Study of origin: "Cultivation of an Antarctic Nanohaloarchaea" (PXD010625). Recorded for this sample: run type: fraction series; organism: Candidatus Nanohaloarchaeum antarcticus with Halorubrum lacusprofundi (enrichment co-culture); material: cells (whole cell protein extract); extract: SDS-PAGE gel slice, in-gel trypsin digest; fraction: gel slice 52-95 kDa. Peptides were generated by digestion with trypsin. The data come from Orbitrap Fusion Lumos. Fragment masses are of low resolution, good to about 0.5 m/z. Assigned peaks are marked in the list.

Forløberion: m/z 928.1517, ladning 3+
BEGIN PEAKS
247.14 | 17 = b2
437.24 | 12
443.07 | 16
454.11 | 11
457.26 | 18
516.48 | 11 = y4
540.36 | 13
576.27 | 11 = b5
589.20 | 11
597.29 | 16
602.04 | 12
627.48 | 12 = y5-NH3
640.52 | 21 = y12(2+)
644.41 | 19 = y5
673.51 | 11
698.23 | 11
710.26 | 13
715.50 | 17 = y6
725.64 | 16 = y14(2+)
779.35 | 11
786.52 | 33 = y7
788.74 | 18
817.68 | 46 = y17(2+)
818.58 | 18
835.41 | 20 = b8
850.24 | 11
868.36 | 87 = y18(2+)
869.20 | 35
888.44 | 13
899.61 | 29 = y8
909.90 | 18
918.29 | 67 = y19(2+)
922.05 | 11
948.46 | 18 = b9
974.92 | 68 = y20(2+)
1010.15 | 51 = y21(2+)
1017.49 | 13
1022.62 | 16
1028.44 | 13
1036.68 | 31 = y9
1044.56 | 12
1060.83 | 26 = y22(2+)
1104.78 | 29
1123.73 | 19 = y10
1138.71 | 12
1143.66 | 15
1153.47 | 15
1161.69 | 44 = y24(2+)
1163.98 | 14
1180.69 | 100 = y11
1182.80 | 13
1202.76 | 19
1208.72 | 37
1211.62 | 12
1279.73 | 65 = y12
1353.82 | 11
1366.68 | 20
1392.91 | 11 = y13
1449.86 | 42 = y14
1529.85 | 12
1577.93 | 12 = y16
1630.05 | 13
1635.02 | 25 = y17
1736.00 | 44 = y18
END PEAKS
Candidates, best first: {"MDLTDSTALVTGGAGLVGSHLAAQLLDR": "99%"}
PTMs: none | Formula: C118H200N34O41S | Precursor mass error: +0.1 ppm | Precursor neutral mass: 2781.433 Da